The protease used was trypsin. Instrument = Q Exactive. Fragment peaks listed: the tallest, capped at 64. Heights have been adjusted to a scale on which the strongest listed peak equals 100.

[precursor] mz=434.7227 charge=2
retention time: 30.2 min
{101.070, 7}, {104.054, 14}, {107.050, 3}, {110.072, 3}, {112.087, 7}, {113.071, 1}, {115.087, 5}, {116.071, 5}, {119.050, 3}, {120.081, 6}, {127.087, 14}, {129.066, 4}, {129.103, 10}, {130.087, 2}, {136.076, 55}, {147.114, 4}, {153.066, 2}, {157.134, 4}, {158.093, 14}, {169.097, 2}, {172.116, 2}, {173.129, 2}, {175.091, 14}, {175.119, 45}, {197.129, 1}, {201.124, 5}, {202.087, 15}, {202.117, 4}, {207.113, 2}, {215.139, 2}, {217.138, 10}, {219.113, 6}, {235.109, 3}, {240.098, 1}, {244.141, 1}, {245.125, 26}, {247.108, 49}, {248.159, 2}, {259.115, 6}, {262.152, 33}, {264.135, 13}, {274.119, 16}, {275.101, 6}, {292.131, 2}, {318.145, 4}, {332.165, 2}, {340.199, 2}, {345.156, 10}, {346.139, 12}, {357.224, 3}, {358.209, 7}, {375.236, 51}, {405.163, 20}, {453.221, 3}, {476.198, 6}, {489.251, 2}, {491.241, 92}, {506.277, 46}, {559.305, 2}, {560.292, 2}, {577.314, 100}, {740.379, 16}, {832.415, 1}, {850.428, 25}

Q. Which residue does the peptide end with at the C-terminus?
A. Residue: arginine (R).

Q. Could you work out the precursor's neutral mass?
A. Take the m/z, subtract 1.00728, multiply what remains by 2, and you get 867.431 Da.

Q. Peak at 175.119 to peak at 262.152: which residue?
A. Spacing 87.033 -> serine (S), residue mass 87.032.

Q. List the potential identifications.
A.
  QYAMISR 99%

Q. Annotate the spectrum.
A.
101.070  a1
104.054  immonium M
112.087  immonium R-NH3
136.076  immonium Y
158.093  y1-NH3
173.129  internal-IS-CO
175.119  y1
201.124  internal-IS
207.113  internal-YA-CO
235.109  internal-YA
244.141  y2-H2O
245.125  y2-NH3
262.152  y2
264.135  a2
274.119  b2-H2O
275.101  b2-NH3
292.131  b2
332.165  internal-MIS
345.156  b3-H2O
346.139  b3-NH3
357.224  y3-H2O
358.209  y3-NH3
375.236  y3
476.198  b4-H2O
489.251  y4-NH3
506.277  y4
559.305  y5-H2O
560.292  y5-NH3
577.314  y5
740.379  y6